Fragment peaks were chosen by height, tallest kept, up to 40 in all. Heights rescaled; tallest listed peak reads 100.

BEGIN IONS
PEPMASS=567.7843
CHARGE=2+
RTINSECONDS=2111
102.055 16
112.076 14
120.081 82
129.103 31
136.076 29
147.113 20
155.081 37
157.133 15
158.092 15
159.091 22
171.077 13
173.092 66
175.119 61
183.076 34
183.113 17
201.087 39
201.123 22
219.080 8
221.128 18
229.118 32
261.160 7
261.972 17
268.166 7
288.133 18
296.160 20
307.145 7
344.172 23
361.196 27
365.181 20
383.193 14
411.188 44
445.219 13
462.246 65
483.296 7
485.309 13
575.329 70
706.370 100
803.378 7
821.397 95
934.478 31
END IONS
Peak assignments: 175.119 is y1 +R | 361.196 is y2 +W | 462.246 is y3 +T | 575.329 is y4 +L | 706.370 is y5 +M | 821.397 is y6 +N[+0.9840] | 934.478 is y7 +L | 201.087 is b2 +EA | 158.092 is y1-NH3 | 344.172 is y2-NH3 | 445.219 is y3-NH3 | 183.076 is b2-H2O | 296.160 is b3-H2O | 411.188 is b4-H2O | 102.055 is a1 | 173.092 is a2 | 201.123 is int LN[+0.9840]-CO | 229.118 is int LN[+0.9840] | 288.133 is int TW | 159.091 is immonium W
Proposed peptide: EALN[+0.9840]MLTWR
ID confidence: near certain, 99%
PTMs: deamidation on N4; Monoisotopic mass: 1133.5539 Da; Cleavages seen: 7 of 8; From protein: CD109 antigen (CD109, Q6YHK3); Measured neutral mass: 1133.554 Da; Order not shown by the fragments: E1-A2

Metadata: Species of origin: Homo sapiens. For digestion, trypsin was used. Acquired with HCD fragmentation.